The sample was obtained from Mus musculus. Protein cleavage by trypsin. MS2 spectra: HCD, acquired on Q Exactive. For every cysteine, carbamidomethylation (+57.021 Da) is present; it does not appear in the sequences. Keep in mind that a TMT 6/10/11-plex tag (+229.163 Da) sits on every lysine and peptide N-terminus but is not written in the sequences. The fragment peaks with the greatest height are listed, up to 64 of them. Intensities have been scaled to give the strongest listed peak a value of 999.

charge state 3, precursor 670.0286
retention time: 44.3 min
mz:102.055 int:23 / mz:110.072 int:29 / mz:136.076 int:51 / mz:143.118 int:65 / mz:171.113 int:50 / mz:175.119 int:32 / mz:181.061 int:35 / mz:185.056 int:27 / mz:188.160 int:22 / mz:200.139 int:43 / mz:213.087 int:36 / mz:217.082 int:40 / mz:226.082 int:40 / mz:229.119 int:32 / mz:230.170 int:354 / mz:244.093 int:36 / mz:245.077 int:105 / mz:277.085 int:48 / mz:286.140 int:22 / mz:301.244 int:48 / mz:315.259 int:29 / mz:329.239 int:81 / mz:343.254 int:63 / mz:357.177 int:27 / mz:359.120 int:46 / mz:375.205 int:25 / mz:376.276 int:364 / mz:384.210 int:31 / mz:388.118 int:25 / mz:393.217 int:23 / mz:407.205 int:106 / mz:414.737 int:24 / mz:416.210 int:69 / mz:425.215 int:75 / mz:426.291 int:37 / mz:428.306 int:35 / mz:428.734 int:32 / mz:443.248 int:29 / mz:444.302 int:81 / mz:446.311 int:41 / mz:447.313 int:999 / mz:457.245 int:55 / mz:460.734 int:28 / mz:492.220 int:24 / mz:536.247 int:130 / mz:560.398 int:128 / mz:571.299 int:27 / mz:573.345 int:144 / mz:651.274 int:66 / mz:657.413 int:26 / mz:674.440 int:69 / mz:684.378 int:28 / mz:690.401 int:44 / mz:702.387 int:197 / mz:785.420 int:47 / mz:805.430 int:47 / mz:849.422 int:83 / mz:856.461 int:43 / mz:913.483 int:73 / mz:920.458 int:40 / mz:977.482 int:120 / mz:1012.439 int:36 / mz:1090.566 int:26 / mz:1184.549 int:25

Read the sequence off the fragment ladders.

In neutral form, the 3+ precursor at m/z 670.0286 has a mass of 2007.064 Da.

Reading from the C-terminal end, the y series starts at water plus a proton (19.018):
y1 376.276: +357.258 = K(+229.16)
y2 447.313: +71.037 = A
y3 560.398: +113.085 = L/I
y4 674.440: +114.042 = N
MH+ minus the last y ion: 1333.63 = a gap (residues unknown)

Here is the b series, read from the N-terminus and starting from a proton (1.007):
b1 343.254: +342.247 = L/I with the terminal +229.16
b2 444.302: +101.048 = T
b3 573.345: +129.043 = E
b4 702.387: +129.042 = E
b5 849.422: +147.035 = M(+15.99)
b6 920.458: +71.036 = A
b7 977.482: +57.024 = G
b8 1090.566: +113.084 = L/I

Between the cleavages of b 1090.566 and y 674.440, by the precursor mass: 244.07 = a gap that fits D + E, or M(+15.99) + P (order open)

Combined: LTEEM(+15.99)AGL(244.07 Da)NLAK. These steps give only the mass of each gap. I and L are not distinguished.

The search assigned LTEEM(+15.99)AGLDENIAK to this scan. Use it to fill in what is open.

The gap of 244.07 is DE, calculated 244.070.
The whole peptide comes to 2007.060 Da, against 2007.064 measured.

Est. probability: 99%
Assigned peaks: 447.313 [y2]; 376.276 [y1]; 230.170 [whole tag]; 702.387 [b4]; 573.345 [b3]; 560.398 [y3]; 977.482 [b7]; 245.077 [DE internal]; 849.422 [b5]; 444.302 [b2]; 913.483 [b7-CH4SO]; 674.440 [y4]; 143.118 [GL-CO internal]; 343.254 [b1]; 171.113 [GL internal]; 277.085 [EM(+15.99) internal]; 785.420 [b5-CH4SO]; 359.120 [DEN internal]; 856.461 [b6-CH4SO]; 217.082 [DE-CO internal]; 226.082 [EN-H2O internal]; 920.458 [b6]; 426.291 [b2-H2O]; 244.093 [EN internal]; 229.119 [LD internal]; 315.259 [a1]; 684.378 [b4-H2O]; 357.177 [ENI internal]; 1090.566 [b8]; 657.413 [y4-NH3]; 102.055 [imm. E]; 286.140 [GLD internal]